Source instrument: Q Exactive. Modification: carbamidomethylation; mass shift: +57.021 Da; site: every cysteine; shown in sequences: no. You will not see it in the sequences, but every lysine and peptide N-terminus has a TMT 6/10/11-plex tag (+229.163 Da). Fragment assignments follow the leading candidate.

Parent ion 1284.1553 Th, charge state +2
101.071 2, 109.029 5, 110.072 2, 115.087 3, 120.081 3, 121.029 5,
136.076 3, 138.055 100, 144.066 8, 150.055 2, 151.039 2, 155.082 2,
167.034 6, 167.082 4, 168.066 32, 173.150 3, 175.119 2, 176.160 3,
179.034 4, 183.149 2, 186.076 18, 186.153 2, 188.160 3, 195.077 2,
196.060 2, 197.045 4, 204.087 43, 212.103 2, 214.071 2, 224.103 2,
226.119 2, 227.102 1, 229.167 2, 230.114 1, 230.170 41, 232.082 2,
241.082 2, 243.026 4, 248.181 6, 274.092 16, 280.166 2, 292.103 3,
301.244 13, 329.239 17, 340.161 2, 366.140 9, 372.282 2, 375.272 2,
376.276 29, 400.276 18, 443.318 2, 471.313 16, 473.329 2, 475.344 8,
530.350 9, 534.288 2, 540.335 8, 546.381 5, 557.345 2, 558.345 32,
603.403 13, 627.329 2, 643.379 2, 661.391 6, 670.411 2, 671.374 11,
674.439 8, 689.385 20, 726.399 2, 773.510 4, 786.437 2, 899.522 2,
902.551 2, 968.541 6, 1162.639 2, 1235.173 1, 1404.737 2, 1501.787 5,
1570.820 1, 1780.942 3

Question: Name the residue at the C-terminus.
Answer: Lysine, i.e. K.

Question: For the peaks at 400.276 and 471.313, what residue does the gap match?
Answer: Observed 71.037, residue mass 71.037, matched to alanine (A).

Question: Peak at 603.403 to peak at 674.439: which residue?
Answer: It works out to 71.036, which fits alanine (A) (residue mass 71.037).

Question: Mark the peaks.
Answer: y1 +K = 376.276 | y2 +V = 475.344 | y3 +A = 546.381 | y4 +G = 603.403 | y5 +A = 674.439 | y6 +V = 773.510 | y7 +E = 902.551 | y9 +ME = 1162.639 | y12 +GGQ = 1404.737 | y13 +P = 1501.787 | b1 +V = 329.239 | b2 +A = 400.276 | b3 +A = 471.313 | b4 +S = 558.345 | b5 +M = 689.385 | b6 +P = 786.437 | b7 +L = 899.522 | y14-H3PO4 = 1570.820 | y16-H3PO4 = 1780.942 | b4-H2O = 540.335 | b5-H2O = 671.374 | b8-H3PO4 = 968.541 | a1 = 301.244 | a2 = 372.282 | a3 = 443.318 | a4 = 530.350 | a5 = 661.391 | precursor-H3PO4^2 = 1235.173 | int(PGG) = 212.103 | int(AAS) = 230.114 | int(PGGQ) = 340.161 | Q immonium = 101.071 | cleaved tag = 230.170

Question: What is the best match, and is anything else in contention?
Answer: VAASMPLS(ph)PGGQMEEVAGAVK [0.99]

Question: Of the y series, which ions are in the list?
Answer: y1, y2, y3, y4, y5, y6, y7, y9, y12 and y13.

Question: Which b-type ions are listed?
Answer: b1, b2, b3, b4, b5, b6 and b7.